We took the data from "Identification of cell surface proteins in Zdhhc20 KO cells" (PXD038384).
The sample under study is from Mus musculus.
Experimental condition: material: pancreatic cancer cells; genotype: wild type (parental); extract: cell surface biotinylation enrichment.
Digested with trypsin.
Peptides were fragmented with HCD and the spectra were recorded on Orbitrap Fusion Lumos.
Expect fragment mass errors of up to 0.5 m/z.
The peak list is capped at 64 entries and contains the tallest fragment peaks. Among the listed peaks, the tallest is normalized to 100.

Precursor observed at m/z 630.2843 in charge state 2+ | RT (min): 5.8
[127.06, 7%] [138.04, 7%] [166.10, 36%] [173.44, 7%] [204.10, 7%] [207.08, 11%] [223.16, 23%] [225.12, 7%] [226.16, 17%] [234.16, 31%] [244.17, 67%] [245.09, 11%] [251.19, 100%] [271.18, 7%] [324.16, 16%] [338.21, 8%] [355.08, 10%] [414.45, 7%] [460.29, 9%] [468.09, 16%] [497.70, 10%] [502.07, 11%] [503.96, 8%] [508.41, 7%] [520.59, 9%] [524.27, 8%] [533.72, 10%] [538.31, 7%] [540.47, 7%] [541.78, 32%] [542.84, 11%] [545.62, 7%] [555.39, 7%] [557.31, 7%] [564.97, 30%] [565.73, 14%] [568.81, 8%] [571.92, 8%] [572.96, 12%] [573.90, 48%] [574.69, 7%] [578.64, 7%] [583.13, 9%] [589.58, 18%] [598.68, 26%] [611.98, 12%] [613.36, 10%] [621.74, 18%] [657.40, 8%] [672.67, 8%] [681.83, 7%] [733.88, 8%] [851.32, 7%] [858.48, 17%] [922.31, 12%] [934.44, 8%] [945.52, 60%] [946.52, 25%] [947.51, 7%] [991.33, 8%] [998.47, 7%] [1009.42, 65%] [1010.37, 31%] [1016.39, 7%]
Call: LHSGEM[Oxidation]ESEPK
ID confidence: 99%
Modifications: oxidation on M6
Elemental formula: C51H82N14O21S
Theoretical neutral mass: 1258.5500 Da
Bond coverage: 6 of 10
Source protein: Vascular cell adhesion protein 1 (Vcam1, P29533)
Position in protein: 487-497
Order not shown by the fragments: G4-E5, M6-E7, S8-E9, P10-K11
Matched peaks:
[127.06, 7%] [?] [138.04, 7%] [?] [166.10, 36%] [?] [173.44, 7%] [?] [204.10, 7%] [?] [207.08, 11%] [?] [223.16, 23%] [a2] [225.12, 7%] [?] [226.16, 17%] [y2-H2O] [234.16, 31%] [?] [244.17, 67%] [y2] [245.09, 11%] [?] [251.19, 100%] [b2] [271.18, 7%] [?] [324.16, 16%] [?] [338.21, 8%] [b3] [355.08, 10%] [?] [414.45, 7%] [?] [460.29, 9%] [y4] [468.09, 16%] [?] [497.70, 10%] [?] [502.07, 11%] [?] [503.96, 8%] [?] [508.41, 7%] [?] [520.59, 9%] [?] [524.27, 8%] [b5] [533.72, 10%] [?] [538.31, 7%] [?] [540.47, 7%] [?] [541.78, 32%] [?] [542.84, 11%] [?] [545.62, 7%] [?] [555.39, 7%] [?] [557.31, 7%] [?] [564.97, 30%] [?] [565.73, 14%] [?] [568.81, 8%] [?] [571.92, 8%] [?] [572.96, 12%] [?] [573.90, 48%] [y10++] [574.69, 7%] [?] [578.64, 7%] [?] [583.13, 9%] [?] [589.58, 18%] [?] [598.68, 26%] [?] [611.98, 12%] [?] [613.36, 10%] [?] [621.74, 18%] [?] [657.40, 8%] [?] [672.67, 8%] [?] [681.83, 7%] [?] [733.88, 8%] [?] [851.32, 7%] [?] [858.48, 17%] [?] [922.31, 12%] [y8] [934.44, 8%] [?] [945.52, 60%] [?] [946.52, 25%] [?] [947.51, 7%] [?] [991.33, 8%] [?] [998.47, 7%] [b9-H2O] [1009.42, 65%] [y9] [1010.37, 31%] [y9 isotope] [1016.39, 7%] [b9]